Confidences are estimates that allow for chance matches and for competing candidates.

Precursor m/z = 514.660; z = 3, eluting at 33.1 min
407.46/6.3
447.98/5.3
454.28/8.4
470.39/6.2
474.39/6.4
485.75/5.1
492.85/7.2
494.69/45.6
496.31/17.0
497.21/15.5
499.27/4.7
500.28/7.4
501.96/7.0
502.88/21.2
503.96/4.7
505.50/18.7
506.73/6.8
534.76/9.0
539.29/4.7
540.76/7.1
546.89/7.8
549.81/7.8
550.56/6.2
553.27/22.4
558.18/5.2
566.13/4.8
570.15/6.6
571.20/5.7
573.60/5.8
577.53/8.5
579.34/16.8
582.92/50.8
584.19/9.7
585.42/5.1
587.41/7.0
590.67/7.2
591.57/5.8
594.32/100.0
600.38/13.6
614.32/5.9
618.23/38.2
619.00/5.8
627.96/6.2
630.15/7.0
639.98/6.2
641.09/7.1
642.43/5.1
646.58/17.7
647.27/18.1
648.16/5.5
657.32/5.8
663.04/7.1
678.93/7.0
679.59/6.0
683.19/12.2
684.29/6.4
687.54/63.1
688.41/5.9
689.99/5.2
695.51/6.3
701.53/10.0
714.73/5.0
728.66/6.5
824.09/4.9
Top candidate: not identified
Observed mass: 1540.958 Da

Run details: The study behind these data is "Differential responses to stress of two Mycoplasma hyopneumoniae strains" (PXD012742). The study covers Mesomycoplasma hyopneumoniae J and Mesomycoplasma hyopneumoniae 7448. The study compares proteome responses to heat and oxidative stress between a pathogenic (7448) and a non-pathogenic (J) strain of Mycoplasma hyopneumoniae. Cultures of each strain were grown under control or stress conditions, with biological replicates each analysed twice by LC-MS/MS. Recorded for this sample: strain: 7448; treatment: control (no stress). Protease for the digest: trypsin. MS instrument: LTQ Orbitrap Elite | fragmentation: CID. Fragments were measured at unit resolution, so match them within 0.5 m/z.